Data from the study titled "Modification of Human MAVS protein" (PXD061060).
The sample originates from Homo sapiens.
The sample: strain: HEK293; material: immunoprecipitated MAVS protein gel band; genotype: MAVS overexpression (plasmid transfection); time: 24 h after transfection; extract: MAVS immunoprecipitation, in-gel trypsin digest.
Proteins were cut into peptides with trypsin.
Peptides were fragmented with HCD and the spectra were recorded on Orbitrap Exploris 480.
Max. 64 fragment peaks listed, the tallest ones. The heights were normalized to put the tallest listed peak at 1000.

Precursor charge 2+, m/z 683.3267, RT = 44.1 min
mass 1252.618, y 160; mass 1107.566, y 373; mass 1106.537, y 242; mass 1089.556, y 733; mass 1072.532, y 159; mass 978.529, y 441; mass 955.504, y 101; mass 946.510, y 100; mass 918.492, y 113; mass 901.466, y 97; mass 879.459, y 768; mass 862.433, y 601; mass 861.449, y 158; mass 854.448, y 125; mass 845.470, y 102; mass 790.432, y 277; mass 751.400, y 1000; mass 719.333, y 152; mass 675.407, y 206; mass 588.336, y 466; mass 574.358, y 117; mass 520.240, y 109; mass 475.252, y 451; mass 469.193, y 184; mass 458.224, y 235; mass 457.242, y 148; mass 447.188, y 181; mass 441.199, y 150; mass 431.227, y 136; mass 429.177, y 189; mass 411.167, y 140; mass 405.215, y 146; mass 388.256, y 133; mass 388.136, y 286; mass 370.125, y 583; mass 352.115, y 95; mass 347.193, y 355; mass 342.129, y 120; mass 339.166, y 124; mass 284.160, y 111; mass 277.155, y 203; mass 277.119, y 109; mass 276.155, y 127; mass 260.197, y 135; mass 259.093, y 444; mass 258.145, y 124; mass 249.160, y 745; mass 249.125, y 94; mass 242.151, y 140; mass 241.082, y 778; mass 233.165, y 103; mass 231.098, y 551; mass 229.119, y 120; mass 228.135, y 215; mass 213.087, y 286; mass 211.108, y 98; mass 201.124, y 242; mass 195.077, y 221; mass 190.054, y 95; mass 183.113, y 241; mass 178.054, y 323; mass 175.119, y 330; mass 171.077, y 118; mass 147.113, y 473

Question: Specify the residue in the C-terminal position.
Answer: K, that is, lysine.

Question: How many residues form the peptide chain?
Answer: Residues: 11.

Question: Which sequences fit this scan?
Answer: EEEVQYIQAEK [0.90]

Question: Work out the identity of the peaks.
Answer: y6 (751.400), b2-H2O (241.082), y7 (879.459), int. YI-CO (249.160), y9-H2O (1089.556), y7-NH3 (862.433), b3-H2O (370.125), a2 (231.098), y1 (147.113), y5 (588.336), y4 (475.252), b2 (259.093), y8 (978.529), y9 (1107.566), y3 (347.193), b3 (388.136), int. EV-CO (201.124), y4-NH3 (458.224), int. VQ (228.135), int. YI (277.155), b4-H2O (469.193), y7-H2O (861.449), y4-H2O (457.242), int. QYI (405.215), int. IQ (242.151), y7-H2O 2+ (431.227), y2 (276.155), y2-H2O (258.145), int. EV (229.119), int. EVQY (520.240), int. EV-H2O (211.108)